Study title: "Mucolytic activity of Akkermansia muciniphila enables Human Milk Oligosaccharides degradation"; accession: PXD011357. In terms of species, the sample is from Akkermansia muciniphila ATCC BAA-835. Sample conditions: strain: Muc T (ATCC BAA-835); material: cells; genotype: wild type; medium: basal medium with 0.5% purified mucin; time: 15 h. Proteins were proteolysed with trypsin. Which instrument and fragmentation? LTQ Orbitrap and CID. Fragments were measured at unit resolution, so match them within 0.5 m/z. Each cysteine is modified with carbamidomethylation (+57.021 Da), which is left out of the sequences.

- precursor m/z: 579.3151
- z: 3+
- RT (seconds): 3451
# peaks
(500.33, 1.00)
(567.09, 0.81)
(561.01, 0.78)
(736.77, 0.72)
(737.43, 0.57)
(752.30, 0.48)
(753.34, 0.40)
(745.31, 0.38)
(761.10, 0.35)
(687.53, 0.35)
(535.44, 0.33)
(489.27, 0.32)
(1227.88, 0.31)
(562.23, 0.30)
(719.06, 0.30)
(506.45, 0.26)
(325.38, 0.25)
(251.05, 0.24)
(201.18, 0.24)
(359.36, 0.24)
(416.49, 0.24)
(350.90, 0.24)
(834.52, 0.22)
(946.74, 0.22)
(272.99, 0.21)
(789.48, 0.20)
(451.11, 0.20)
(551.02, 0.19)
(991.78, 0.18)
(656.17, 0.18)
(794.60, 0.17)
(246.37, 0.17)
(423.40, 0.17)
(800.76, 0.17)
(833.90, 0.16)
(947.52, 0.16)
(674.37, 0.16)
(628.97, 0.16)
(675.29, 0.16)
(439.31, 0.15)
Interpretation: ITFFDIPLDLDSIAR
Conf.: almost certain
Molecular formula: C81H126N18O24
Theoretical neutral mass: 1734.9192 Da
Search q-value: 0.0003
Organism: Akkermansia muciniphila
Precursor neutral mass: 1734.923 Da
Peak annotations: y9²⁺ at 500.33, b6 at 737.43, y11 at 1227.88, y3 at 359.36, b7 at 834.52, y7 at 789.48, y2 at 246.37, y6 at 674.37